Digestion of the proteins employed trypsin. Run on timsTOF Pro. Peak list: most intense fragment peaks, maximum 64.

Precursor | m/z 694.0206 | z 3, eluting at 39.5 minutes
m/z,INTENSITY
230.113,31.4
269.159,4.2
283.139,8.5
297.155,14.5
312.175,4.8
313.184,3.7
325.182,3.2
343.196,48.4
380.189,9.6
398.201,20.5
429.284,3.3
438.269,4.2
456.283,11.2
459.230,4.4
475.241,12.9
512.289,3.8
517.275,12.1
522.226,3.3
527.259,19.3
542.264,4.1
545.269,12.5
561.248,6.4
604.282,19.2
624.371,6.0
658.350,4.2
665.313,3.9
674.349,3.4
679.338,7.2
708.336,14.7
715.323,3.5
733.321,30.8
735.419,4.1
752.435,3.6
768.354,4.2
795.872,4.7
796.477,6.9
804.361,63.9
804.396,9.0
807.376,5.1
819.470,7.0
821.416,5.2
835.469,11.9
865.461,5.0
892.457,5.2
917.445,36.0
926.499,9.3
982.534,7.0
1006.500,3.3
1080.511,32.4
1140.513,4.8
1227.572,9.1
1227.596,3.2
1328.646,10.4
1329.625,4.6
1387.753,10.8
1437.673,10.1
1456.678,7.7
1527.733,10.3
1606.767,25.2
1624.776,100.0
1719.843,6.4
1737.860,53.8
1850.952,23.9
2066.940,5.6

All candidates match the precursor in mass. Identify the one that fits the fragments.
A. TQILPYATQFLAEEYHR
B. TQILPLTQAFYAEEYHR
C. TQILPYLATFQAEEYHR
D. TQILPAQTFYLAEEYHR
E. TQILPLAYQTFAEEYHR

D, namely TQILPAQTFYLAEEYHR.

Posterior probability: 0.99
Annotation: {"1624.776": "y13", "804.361": "y6", "1737.860": "y14", "343.196": "b3", "917.445": "y7", "1080.511": "y8", "230.113": "b2", "733.321": "y5", "1606.767": "y13-H2O", "1850.952": "y15", "398.201": "internal PAQT", "604.282": "y4", "708.336": "internal PAQTFY", "297.155": "internal PAQ", "475.241": "y3", "545.269": "internal PAQTF", "835.469": "b8-H2O", "456.283": "b4", "1328.646": "y10", "1527.733": "y12", "1227.572": "y9", "1456.678": "y11", "982.534": "b9-H2O", "1719.843": "y14-H2O", "624.371": "b6", "312.175": "y2", "459.230": "y7 2+", "438.269": "b4-H2O", "752.435": "b7", "715.323": "y5-H2O", "325.182": "b3-H2O"}